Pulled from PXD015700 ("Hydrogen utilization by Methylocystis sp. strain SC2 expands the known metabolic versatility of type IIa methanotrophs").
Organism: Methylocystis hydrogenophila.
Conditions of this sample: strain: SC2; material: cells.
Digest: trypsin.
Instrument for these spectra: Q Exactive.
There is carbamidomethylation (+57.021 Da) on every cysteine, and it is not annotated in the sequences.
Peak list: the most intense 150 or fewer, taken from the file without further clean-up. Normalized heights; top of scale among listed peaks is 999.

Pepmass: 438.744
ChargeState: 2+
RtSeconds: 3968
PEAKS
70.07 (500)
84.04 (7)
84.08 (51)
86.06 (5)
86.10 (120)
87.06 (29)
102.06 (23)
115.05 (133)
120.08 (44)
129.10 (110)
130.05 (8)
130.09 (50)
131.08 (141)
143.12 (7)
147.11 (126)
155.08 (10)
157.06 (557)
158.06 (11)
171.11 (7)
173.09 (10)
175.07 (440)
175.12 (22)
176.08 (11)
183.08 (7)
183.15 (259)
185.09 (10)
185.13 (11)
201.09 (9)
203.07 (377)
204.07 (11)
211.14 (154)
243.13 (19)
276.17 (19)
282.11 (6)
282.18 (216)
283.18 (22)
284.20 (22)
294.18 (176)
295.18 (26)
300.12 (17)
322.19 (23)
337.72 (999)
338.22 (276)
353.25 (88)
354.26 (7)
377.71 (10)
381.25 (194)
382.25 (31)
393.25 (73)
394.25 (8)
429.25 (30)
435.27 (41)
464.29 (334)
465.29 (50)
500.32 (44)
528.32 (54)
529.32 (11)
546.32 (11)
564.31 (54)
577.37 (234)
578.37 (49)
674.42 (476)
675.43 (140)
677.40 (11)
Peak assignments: y1+ +K at 147.11; y2+ +F at 294.18; y3+ +V at 393.25; y4+ +A at 464.29; y5+ +L at 577.37; y6+ +P at 674.42; y6++ at 337.72; b2+ +SD at 203.07; b3+ +P at 300.12; y1-H2O+ at 129.10; y1-NH3+ at 130.09; y2-H2O+ at 276.17; b3-H2O+ at 282.11; a2+ at 175.07; AV-CO internal at 143.12; AV internal at 171.11; PL-CO internal at 183.15; LA internal at 185.13; PL internal at 211.14; PLA internal at 282.18; LAV internal at 284.20; PLAV internal at 381.25; PLAVF internal at 528.32; imm(P) at 70.07; imm(K-NH3) at 84.08; imm(L/I) at 86.10; imm(F) at 120.08; a2+ M+1 at 176.08; b2+ M+1 at 204.07; PLA internal M+1 at 283.18; y2+ M+1 at 295.18; y6++ M+1 at 338.22; PLAV internal M+1 at 382.25; y3+ M+1 at 394.25; y4+ M+1 at 465.29; y5+ M+1 at 578.37; y6+ M+1 at 675.43
Sequence: SDPLAVFK (confidence 99%)
PTMs: none; Molecular formula: C41H65N9O12; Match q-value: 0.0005; Protein match: Small ribosomal subunit protein uS7 (rpsG, A0A3G8M872); Protein positions: 56-63